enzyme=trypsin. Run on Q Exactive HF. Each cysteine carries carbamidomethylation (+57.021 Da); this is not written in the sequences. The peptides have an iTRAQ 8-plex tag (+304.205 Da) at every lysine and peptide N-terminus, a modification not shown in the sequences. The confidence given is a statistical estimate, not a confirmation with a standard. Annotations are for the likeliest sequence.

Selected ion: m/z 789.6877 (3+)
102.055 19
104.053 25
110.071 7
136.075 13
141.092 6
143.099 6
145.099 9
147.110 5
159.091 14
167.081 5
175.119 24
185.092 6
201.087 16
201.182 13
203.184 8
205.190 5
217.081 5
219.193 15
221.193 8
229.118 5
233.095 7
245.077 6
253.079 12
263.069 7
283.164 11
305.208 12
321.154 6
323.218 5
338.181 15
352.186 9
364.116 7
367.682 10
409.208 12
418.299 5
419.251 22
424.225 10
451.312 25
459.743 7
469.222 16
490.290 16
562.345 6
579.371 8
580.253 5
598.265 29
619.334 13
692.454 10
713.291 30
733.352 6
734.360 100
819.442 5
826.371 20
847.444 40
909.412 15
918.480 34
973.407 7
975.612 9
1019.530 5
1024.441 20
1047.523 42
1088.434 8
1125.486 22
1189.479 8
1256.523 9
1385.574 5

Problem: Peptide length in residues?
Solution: Number of residues: 17.

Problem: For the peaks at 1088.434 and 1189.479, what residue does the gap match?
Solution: The spacing of 101.045 matches threonine (T), whose residue mass is 101.048.

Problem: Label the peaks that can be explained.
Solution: y1 (175.119) | y2 (338.181) | y3 (469.222) | y4 (598.265) | y5 (713.291) | y6 (826.371) | y7 (973.407) | y8 (1088.434) | y9 (1189.479) | b1 (419.251) | b2 (490.290) | b3 (619.334) | b4 (734.360) | b5 (847.444) | b6 (918.480) | b7 (1047.523) | y2-NH3 (321.154) | y4-H2O (580.253) | y7-CH4SO (909.412) | y8-CH4SO (1024.441) | y9-CH4SO (1125.486) | y10-CH4SO (1256.523) | y11-CH4SO (1385.574) | a7 (1019.530) | int. AE (201.087) | int. TD (217.081) | int. DL (229.118) | int. MT (233.095) | int. ED (245.077) | int. DM[Oxidation] (263.069) | int. TDM[Oxidation] (364.116) | imm(E) (102.055) | imm(M) (104.053) | imm(Y) (136.075)

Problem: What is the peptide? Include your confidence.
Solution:
1. NAEDLAEMTDM[Oxidation]LDEMYR (0.99)

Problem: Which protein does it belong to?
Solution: Laminin subunit beta-1 (C7M84_007646, A0A423TBN1), residues 1225 to 1241.

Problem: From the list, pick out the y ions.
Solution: y1, y2, y3, y4, y5, y6, y7, y8 and y9.

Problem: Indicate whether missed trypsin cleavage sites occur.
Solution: No missed sites.

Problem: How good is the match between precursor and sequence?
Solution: Referenced to the computed m/z of 789.6867, the error is +1.3 ppm.